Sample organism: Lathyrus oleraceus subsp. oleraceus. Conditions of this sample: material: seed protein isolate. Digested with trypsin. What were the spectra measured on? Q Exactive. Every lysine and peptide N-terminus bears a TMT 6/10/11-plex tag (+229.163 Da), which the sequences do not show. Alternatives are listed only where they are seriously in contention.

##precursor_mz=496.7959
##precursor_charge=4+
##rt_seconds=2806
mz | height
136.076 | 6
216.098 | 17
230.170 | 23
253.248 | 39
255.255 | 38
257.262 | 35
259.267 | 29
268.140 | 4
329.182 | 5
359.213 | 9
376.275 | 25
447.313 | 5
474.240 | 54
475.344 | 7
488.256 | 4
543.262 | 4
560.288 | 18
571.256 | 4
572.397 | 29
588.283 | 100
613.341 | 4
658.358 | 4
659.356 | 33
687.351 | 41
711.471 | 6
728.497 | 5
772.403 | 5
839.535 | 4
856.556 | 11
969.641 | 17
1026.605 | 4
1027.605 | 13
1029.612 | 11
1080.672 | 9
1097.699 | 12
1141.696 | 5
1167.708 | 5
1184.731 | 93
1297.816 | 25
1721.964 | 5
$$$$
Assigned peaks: 216.098: int. SQ | 230.170: cleaved tag | 329.182: int. ISQ | 359.213: b1 | 376.275: y1 | 474.240: b2 | 475.344: y2 | 560.288: a3 | 571.256: b3-NH3 | 572.397: y3 | 588.283: b3 | 659.356: a4 | 687.351: b4 | 711.471: y4-NH3 | 728.497: y4 | 839.535: y5-NH3 | 856.556: y5 | 969.641: y6 | 1080.672: y7-NH3 | 1097.699: y7 | 1167.708: y8-NH3 | 1184.731: y8 | 1297.816: y9
Match: EDNVISQIQRPVK
Chance of being right: 99%
Modifications: only the fixed ones | Elemental formula: C81[13C]8H152N22[15N]2O26 | Calculated mass: 1983.1519 Da | Mass error: +1.3 ppm | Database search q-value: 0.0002 | Precursor neutral mass: 1983.154 Da | Residues whose order the peaks leave open: none